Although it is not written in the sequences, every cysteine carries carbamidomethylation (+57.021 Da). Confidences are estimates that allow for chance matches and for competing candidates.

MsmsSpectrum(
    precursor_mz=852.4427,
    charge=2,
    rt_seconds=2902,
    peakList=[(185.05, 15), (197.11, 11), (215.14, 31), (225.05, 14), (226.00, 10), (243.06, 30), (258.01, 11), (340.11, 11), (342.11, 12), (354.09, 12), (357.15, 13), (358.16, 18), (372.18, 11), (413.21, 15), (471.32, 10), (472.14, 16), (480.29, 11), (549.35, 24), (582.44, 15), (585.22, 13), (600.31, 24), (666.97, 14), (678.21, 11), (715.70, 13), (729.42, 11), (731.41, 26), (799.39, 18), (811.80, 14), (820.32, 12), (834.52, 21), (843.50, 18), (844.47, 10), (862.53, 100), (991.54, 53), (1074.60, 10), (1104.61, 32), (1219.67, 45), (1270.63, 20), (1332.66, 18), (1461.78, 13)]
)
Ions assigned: y1 at 185.05, a2 at 215.14, b2-H2O at 225.05, b2 at 243.06, b3-H2O at 354.09, b3 at 372.18, y3 at 413.21, y4 at 549.35, b5 at 600.31, y11++ at 666.97, y12++ at 731.41, parent-H2O++ at 843.50, y7 at 862.53, y8 at 991.54, y9 at 1104.61, y10 at 1219.67, y11 at 1332.66, y12 at 1461.78
Peptide matches: {"EIEIDIEPTDK(+8.01)VER(+10.01)": 0.99}
Precursor error: -2.1 ppm
Protein: Ubiquitin-like protein NEDD8 (NEDD8, Q15843)
Protein positions: 12-25
Taxon: Homo sapiens
Precursor neutral mass: 1702.871 Da

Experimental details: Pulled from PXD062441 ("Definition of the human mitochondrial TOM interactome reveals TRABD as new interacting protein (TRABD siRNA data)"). Species of origin: Homo sapiens. Sample conditions: strain: HEK293 Flp-In T-REx; material: whole cell lysate; medium: SILAC DMEM high glucose with 10% dialyzed FBS; time: 72 h after siRNA transfection; silac mix: TRABD siRNA versus non-targeting siRNA. Proteolysis: trypsin. Mass spectrometer Orbitrap Ascend, fragmentation HCD. Fragment m/z values are accurate only to about 0.5.